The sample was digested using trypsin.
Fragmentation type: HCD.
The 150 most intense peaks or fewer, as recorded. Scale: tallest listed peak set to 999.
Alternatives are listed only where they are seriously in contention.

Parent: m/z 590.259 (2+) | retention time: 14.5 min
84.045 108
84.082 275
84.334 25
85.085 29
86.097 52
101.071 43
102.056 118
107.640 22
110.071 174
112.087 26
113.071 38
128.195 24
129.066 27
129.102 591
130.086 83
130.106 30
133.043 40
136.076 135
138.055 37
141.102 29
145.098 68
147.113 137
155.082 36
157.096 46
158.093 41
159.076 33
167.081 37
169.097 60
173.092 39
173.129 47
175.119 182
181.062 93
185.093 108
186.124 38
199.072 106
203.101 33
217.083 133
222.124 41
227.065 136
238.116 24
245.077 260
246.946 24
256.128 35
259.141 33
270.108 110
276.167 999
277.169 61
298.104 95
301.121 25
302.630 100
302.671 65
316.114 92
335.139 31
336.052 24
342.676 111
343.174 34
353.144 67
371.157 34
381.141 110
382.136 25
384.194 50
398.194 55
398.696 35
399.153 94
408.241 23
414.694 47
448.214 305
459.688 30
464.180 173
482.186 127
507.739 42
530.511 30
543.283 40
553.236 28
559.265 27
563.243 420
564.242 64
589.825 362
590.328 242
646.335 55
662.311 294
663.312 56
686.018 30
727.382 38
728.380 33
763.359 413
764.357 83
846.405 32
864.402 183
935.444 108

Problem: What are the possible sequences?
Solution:
1) EDATTVDGDTR, 0.99

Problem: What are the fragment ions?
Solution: E-H2O immonium (84.045), a1 (102.056), R-NH3 immonium (112.087), int. AT-CO (145.098), int. AT-H2O (155.082), y1-NH3 (158.093), int. AT (173.092), y1 (175.119), int. TT-H2O (185.093), int. TT (203.101), a2 (217.083), b2-H2O (227.065), b2 (245.077), y2-NH3 (259.141), y2 (276.167), y2 iso1 (277.169), b3-H2O (298.104), b3 (316.114), b4-H2O (399.153), y4 (448.214), y5 (563.243), y5 iso1 (564.242), y6 (662.311), y6 iso1 (663.312), y7 (763.359), y7 iso1 (764.357), y8 (864.402), y9 (935.444)

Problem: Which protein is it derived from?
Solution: Formin proteiny 2 domain containing protein (EmuJ_001084800, A0A068YEZ1), residues 632 to 642.

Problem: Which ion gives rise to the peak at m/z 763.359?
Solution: The peak at m/z 763.359 belongs to y7, i.e. the last 7 residues (TVDGDTR), charge 1+.

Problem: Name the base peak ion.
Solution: It is y2 at m/z 276.167: the last 2 residues (TR), charge 1+.